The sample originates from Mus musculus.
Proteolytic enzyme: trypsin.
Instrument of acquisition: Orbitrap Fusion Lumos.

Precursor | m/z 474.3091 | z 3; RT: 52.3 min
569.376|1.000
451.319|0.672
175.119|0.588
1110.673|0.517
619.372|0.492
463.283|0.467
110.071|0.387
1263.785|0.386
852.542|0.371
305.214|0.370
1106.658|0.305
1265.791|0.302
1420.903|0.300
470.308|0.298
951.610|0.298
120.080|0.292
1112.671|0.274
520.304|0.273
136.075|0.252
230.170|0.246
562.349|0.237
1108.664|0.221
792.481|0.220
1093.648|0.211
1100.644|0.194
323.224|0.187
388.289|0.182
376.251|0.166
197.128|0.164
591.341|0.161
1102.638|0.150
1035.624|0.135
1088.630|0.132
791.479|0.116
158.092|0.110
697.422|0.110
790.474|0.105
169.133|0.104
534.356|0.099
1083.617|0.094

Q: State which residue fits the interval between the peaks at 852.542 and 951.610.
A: The difference is 99.068, which corresponds to valine (V), residue mass 99.068.

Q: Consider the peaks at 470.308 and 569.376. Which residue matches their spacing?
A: The gap comes to 99.068. The residue that fits is valine (V), residue mass 99.068.

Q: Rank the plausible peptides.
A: [+304.2071]-K[+304.2071]DVPVVR (fairly high)

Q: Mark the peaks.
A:
  158.092 y1-NH3
  175.119 y1
  305.214 cleaved tag
  470.308 y4
  569.376 y5
  852.542 b2
  951.610 b3
  1420.903 parent

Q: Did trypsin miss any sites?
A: 1 (after K1).

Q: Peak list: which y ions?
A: y1, y4 and y5.

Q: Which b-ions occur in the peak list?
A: b2 and b3.